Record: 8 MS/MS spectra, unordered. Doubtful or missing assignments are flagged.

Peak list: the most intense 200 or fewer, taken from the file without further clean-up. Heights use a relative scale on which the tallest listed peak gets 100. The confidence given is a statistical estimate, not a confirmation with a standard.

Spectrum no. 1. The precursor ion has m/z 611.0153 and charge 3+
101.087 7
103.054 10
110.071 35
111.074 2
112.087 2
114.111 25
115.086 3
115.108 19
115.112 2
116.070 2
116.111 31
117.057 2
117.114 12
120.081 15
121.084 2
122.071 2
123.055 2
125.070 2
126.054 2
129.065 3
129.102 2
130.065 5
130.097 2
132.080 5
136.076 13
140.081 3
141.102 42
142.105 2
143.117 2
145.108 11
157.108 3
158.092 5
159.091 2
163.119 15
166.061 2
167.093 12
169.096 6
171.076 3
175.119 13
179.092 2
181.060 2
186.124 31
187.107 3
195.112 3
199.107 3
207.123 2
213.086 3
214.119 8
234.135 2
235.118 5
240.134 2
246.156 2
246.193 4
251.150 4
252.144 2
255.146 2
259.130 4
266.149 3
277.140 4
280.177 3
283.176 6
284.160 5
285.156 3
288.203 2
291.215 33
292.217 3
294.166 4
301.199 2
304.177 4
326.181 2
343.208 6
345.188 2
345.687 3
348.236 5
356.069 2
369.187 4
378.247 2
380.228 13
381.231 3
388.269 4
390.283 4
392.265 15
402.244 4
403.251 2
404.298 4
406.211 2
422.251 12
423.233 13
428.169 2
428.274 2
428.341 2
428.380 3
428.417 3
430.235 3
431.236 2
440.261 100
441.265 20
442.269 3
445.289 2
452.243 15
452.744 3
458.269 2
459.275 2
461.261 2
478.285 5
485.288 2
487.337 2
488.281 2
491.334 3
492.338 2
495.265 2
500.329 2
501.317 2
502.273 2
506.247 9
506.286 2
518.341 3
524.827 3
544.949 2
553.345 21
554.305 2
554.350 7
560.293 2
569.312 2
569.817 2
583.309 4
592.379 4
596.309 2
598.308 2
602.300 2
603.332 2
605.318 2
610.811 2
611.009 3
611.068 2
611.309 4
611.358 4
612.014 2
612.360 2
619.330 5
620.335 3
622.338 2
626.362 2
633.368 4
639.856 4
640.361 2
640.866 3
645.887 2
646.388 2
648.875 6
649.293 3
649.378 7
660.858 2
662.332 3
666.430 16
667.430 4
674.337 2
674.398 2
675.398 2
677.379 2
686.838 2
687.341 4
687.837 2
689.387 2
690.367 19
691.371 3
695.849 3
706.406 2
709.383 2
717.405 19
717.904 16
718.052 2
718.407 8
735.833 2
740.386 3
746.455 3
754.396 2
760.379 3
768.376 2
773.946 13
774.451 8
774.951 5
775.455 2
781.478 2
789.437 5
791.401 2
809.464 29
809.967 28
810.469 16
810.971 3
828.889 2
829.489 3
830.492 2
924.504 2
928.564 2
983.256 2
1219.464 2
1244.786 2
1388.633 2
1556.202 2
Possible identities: no reliable match

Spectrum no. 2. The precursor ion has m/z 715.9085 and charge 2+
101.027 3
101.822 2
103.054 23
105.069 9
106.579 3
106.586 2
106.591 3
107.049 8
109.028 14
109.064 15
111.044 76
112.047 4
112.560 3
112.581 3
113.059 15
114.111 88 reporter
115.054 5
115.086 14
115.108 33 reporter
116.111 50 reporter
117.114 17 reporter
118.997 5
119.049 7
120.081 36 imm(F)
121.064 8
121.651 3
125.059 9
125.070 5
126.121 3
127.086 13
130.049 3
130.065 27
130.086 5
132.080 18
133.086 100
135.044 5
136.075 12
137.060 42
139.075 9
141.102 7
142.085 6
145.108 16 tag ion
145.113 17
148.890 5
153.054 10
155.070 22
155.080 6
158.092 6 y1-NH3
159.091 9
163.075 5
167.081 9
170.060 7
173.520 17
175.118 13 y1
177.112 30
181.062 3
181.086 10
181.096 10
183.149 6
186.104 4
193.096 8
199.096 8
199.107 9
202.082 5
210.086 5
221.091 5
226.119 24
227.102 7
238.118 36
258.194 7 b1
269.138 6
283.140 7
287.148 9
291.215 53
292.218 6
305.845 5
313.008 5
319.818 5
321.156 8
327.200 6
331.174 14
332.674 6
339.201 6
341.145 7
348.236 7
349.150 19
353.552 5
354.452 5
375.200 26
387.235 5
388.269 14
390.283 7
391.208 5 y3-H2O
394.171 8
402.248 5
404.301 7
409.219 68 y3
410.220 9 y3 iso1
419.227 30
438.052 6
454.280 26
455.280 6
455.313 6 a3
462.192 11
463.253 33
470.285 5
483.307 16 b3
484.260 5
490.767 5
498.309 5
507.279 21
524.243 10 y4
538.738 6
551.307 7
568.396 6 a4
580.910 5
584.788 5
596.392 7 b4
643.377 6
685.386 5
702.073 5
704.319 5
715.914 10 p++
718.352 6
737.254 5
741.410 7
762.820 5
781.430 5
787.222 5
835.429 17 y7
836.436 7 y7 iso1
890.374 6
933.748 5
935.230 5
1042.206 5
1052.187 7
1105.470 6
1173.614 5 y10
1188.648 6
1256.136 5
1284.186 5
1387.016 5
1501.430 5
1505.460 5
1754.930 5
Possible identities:
  [iTRAQ4plex]-LPQLPITN[Deamidated]FSR (confidence 70%)

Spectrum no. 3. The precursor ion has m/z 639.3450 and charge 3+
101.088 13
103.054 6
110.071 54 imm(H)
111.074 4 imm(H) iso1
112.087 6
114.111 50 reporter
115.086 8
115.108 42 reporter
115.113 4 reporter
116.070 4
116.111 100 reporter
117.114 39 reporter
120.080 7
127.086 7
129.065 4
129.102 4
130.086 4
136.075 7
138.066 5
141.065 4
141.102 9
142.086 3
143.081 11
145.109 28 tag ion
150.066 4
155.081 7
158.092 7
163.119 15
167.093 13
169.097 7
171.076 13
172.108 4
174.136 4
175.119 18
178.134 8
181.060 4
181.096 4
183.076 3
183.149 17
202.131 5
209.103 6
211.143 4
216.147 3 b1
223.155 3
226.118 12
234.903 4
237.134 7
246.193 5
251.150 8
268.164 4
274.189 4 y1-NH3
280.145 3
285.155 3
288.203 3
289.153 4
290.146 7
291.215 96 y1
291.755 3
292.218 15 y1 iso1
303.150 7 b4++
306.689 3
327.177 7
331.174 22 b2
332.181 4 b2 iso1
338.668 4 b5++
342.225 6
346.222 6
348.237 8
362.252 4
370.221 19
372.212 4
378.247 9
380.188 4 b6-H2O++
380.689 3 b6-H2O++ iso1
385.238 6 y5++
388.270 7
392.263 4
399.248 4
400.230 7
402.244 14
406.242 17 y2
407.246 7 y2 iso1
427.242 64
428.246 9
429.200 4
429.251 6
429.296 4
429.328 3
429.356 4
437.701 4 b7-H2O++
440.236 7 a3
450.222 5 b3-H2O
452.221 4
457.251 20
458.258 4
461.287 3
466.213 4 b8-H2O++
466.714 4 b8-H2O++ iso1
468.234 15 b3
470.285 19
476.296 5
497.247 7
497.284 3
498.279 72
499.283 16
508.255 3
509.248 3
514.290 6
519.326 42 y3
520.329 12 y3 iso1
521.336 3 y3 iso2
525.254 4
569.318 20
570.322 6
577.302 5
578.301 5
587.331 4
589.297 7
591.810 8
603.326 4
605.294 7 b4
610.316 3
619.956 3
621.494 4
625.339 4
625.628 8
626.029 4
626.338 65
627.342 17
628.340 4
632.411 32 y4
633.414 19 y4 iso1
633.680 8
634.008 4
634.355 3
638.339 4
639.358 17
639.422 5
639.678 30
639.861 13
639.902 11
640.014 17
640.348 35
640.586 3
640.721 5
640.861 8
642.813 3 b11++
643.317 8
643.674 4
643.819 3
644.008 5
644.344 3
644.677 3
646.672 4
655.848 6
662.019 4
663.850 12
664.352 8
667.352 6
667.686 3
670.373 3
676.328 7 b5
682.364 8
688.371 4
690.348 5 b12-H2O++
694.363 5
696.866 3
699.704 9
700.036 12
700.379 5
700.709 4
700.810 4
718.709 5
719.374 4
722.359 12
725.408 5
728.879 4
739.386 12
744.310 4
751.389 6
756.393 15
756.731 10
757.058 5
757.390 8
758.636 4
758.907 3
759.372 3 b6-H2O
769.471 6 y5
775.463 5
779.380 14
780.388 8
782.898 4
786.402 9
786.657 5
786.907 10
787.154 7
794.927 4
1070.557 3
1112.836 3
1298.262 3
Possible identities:
  [iTRAQ4plex]-ADHHATN[Deamidated]GVVHLIDK[iTRAQ4plex] (confidence 90%)
Calculated mass: 1915.0155 Da
Precursor mass error: -1.2 ppm
Explained intensity: 35%
Backbone bonds with an ion: 10 of 14

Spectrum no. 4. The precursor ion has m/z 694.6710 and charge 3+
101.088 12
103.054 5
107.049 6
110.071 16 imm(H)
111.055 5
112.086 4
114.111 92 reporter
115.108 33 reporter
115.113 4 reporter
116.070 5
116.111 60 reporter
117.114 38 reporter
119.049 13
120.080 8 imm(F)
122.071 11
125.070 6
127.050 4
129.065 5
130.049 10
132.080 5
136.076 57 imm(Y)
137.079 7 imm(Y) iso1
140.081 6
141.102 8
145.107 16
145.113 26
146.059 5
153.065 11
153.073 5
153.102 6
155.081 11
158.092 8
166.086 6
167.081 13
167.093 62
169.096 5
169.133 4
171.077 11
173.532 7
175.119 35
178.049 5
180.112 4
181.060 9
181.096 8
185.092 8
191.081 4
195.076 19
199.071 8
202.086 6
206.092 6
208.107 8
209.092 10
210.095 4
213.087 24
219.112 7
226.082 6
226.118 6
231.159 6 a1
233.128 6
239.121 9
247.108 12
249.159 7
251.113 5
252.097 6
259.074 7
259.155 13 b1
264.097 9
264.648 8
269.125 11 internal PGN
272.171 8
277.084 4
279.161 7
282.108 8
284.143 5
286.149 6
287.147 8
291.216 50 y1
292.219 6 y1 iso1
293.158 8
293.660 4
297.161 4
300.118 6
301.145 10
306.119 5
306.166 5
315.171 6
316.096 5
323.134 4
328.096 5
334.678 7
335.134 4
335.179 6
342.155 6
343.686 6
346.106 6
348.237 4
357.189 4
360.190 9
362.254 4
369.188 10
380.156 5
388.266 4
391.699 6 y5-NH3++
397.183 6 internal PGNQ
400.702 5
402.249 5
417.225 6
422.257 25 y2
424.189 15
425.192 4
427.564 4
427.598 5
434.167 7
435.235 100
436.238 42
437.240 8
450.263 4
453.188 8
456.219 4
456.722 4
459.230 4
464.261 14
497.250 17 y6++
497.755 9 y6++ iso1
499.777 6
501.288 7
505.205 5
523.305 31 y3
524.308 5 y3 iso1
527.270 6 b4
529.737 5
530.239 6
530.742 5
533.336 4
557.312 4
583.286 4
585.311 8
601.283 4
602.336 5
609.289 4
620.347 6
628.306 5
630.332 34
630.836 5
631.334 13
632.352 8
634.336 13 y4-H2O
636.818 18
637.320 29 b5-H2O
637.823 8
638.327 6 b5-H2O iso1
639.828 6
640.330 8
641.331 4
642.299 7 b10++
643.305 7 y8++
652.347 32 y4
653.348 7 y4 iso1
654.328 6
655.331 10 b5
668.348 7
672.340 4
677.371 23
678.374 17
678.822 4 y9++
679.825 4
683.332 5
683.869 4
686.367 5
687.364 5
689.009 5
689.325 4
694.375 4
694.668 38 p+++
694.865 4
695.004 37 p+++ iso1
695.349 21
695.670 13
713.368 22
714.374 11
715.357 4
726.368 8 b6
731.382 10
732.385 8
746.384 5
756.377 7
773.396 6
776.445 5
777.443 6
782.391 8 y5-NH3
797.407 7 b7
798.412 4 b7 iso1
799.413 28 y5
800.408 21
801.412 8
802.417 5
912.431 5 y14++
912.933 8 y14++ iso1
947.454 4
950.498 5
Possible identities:
  [iTRAQ4plex]-NPGNQAAYEH[Carbamidomethyl]FETMK[iTRAQ4plex] (confidence 70%)

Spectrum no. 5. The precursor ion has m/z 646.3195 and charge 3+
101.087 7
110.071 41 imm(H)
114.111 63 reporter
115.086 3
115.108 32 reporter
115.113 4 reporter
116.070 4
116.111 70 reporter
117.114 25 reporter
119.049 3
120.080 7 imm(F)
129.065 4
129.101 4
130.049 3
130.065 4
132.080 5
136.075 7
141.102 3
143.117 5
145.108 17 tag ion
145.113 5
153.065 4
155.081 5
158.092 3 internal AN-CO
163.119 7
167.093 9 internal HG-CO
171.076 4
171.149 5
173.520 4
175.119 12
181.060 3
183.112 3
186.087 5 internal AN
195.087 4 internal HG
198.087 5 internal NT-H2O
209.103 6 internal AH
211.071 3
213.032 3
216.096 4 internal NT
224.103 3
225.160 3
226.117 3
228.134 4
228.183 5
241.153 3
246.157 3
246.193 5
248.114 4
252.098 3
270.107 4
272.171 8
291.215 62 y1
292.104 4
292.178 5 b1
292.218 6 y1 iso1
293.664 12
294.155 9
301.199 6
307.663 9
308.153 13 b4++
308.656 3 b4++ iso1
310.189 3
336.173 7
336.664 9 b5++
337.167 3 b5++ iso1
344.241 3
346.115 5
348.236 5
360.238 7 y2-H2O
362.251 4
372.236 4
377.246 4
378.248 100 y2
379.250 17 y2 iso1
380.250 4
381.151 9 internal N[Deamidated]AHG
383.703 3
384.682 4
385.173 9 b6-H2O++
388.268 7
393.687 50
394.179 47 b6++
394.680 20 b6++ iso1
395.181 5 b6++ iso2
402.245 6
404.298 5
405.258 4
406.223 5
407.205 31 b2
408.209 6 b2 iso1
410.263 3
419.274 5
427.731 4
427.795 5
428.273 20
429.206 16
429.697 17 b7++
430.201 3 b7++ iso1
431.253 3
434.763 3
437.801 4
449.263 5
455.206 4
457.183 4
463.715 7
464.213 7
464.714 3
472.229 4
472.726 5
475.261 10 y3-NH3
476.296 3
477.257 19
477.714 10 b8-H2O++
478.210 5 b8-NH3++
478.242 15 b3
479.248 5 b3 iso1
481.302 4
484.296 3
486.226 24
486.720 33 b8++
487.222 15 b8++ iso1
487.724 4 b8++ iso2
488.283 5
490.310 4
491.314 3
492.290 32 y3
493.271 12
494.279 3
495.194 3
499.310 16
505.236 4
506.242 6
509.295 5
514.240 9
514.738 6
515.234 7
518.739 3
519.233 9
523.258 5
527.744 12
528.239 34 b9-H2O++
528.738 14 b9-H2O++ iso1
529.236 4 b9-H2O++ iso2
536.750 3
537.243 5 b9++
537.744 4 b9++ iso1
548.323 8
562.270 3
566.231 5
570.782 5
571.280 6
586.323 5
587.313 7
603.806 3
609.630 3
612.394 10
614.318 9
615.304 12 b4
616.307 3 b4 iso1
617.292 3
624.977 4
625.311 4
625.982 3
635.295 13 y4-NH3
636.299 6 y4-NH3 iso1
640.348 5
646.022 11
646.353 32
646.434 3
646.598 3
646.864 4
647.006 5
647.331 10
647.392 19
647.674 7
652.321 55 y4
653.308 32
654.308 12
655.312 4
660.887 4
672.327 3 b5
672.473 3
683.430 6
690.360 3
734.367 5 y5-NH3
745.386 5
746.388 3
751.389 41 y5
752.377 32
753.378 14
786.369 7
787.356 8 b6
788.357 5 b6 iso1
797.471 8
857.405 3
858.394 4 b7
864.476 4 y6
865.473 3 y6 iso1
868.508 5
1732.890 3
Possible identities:
  [iTRAQ4plex]-FN[Deamidated]AHGDANTIVC[Carbamidomethyl]NSK[iTRAQ4plex] (confidence 75%)
  [iTRAQ4plex]-FNAHGDAN[Deamidated]TIVC[Carbamidomethyl]NSK[iTRAQ4plex] (confidence 20%)

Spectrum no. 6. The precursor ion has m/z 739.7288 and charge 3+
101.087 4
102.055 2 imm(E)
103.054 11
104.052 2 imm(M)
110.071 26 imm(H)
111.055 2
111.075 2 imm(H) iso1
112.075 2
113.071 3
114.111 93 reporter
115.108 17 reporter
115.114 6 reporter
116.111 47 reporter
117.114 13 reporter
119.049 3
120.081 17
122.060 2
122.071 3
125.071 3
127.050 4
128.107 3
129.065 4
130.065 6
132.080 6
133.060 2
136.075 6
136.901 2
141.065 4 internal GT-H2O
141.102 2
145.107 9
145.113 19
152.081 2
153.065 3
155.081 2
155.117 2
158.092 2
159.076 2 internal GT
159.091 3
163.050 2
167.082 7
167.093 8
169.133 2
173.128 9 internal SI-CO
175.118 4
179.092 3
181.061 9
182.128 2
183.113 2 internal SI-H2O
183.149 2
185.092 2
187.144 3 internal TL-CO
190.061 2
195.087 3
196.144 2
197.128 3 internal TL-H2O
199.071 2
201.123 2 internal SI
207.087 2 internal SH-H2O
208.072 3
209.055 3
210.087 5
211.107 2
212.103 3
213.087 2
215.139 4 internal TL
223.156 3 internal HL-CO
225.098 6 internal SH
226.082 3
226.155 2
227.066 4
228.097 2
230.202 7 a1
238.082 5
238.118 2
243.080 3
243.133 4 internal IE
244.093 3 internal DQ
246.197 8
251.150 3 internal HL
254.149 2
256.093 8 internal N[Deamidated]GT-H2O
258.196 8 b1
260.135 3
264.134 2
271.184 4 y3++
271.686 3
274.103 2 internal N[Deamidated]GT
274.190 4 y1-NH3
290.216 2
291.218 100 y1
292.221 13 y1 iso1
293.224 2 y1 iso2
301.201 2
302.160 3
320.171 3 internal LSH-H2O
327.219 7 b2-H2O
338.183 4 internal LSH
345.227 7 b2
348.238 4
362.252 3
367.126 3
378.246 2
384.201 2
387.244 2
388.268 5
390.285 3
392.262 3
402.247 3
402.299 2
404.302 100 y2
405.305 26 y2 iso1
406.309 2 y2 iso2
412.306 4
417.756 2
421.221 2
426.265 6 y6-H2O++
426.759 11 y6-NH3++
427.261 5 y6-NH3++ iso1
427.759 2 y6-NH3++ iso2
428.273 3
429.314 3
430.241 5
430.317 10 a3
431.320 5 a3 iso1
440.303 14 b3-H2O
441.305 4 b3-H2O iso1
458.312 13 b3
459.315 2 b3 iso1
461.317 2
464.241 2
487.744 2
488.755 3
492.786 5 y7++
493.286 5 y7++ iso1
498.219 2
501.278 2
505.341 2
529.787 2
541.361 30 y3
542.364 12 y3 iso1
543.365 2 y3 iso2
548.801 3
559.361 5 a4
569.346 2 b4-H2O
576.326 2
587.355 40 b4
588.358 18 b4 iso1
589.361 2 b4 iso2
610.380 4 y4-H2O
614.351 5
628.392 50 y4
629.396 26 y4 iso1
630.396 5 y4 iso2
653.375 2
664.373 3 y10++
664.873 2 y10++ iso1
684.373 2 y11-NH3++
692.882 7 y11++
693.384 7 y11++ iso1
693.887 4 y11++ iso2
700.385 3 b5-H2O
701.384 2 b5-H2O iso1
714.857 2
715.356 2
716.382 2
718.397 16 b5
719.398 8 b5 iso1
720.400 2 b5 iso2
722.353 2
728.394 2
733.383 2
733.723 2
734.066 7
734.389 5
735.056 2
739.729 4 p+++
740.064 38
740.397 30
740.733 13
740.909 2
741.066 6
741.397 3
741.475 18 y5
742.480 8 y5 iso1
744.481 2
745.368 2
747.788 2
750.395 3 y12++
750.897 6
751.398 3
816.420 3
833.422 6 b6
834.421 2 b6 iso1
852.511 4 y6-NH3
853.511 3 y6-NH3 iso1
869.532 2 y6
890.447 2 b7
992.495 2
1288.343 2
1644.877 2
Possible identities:
  [iTRAQ4plex]-ISIEMN[Deamidated]GTLEDQLSHLK[iTRAQ4plex] (confidence 90%)
Calculated mass: 2216.1602 Da
Precursor mass error: +2.0 ppm
Explained intensity: 67%
Backbone bonds with an ion: 14 of 16

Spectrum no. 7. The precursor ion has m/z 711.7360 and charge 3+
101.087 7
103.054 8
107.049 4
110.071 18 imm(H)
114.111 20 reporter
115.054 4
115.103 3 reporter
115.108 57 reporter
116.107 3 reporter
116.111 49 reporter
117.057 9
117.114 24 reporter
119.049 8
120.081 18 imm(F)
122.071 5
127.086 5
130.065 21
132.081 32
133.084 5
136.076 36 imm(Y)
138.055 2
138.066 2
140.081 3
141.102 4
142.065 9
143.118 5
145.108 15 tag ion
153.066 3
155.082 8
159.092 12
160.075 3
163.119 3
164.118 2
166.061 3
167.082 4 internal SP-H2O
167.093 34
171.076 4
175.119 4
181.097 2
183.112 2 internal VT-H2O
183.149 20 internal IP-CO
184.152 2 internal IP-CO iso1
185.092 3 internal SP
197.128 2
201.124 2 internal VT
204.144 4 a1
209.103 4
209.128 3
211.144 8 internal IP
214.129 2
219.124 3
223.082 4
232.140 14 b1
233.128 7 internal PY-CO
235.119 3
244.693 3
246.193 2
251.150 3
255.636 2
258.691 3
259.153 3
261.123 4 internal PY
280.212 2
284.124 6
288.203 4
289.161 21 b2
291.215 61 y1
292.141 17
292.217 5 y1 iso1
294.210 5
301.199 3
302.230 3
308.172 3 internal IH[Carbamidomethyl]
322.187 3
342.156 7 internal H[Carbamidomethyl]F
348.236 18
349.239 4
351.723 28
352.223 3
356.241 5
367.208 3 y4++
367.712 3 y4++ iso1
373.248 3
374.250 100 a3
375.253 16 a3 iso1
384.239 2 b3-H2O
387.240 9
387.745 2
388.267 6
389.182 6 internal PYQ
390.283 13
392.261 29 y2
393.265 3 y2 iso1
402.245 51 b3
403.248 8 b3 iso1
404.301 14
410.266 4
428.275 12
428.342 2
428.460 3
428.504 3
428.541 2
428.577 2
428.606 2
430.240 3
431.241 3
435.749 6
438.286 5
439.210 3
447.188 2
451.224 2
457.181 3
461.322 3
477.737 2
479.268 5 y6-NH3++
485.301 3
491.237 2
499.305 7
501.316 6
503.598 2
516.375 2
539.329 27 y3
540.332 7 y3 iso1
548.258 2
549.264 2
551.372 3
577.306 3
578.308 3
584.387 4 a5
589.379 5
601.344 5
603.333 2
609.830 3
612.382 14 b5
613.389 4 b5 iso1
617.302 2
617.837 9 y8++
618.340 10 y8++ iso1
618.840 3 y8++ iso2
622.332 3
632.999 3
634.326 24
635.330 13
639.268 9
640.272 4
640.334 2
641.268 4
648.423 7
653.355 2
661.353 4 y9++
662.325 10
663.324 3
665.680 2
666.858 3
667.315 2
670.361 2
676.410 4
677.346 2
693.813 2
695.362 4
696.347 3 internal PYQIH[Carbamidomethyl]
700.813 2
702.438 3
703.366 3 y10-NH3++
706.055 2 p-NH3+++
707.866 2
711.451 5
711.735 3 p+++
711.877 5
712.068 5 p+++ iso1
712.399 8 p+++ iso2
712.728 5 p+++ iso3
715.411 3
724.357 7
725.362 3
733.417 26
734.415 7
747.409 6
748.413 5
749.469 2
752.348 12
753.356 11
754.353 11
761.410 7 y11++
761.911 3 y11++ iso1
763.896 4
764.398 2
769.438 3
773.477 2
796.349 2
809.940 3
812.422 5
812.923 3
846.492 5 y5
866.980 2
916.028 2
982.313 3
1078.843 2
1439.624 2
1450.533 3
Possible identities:
  [iTRAQ4plex]-SGIPIVTSPYQIH[Carbamidomethyl]FTK[iTRAQ4plex] (confidence 75%)

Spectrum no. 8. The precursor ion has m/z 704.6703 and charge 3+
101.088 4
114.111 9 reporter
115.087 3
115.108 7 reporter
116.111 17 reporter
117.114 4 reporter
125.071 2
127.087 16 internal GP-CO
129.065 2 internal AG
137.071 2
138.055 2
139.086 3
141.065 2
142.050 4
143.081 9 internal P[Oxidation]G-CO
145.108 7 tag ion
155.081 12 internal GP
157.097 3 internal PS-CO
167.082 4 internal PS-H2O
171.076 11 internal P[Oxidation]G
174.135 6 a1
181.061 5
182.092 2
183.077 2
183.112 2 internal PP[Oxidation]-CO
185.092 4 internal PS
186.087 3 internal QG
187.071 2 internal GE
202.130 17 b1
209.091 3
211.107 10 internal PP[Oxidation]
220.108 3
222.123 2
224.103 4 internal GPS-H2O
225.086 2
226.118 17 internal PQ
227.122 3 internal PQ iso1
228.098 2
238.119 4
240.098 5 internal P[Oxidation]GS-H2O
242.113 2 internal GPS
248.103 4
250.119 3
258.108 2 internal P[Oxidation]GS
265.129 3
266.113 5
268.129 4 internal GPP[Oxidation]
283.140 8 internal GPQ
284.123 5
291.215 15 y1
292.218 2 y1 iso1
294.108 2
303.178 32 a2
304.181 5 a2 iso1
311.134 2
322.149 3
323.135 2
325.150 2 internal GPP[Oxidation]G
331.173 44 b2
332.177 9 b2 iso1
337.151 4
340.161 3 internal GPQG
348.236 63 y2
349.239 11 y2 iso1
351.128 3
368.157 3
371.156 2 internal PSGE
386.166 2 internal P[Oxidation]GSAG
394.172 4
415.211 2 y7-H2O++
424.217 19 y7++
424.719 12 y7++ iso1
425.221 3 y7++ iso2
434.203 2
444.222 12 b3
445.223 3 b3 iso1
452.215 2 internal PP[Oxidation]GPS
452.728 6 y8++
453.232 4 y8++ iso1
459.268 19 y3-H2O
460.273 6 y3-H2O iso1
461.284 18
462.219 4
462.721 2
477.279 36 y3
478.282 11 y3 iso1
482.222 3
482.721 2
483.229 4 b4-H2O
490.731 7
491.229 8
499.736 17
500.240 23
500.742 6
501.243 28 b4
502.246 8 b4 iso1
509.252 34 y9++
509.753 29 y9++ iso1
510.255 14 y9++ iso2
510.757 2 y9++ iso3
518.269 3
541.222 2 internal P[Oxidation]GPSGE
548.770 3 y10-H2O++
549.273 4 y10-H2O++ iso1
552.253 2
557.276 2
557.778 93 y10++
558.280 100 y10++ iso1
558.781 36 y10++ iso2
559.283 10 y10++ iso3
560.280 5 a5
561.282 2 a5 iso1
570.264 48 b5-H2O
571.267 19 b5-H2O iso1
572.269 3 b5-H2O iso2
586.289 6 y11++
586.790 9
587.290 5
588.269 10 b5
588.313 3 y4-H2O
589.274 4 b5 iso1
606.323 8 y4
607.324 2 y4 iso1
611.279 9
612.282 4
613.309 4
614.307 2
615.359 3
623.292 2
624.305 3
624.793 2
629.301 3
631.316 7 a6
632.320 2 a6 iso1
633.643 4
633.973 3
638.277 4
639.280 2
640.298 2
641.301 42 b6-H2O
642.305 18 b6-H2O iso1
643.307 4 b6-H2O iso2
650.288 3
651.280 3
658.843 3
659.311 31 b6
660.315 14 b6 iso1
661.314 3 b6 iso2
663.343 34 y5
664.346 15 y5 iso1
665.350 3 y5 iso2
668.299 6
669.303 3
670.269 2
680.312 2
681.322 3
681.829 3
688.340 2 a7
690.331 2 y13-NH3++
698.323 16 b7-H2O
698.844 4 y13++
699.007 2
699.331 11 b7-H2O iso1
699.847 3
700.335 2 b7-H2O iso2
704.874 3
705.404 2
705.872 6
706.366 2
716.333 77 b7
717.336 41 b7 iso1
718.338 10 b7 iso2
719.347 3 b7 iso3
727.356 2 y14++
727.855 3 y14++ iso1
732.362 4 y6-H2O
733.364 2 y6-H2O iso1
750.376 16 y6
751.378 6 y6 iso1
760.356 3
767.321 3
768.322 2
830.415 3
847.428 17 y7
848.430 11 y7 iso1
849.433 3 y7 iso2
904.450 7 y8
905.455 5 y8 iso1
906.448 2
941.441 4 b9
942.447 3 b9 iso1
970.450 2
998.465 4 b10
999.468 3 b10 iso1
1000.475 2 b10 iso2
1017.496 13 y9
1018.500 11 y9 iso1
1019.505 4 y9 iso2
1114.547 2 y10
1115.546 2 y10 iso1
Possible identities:
  [iTRAQ4plex]-GEP[Oxidation]GSAGPQGPP[Oxidation]GPSGEEGK[iTRAQ4plex] (confidence 75%)

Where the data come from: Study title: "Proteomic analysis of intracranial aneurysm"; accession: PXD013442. Taxon: Homo sapiens. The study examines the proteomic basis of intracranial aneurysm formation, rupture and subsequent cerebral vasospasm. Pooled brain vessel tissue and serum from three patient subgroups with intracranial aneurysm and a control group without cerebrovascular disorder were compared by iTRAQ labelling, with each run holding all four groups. The sample: material: brain vessel tissue; groups in itraq mix: control and three intracranial aneurysm subgroups (pooled). Proteins were cut into peptides with trypsin. Peptides were fragmented with HCD and the spectra were recorded on LTQ Orbitrap.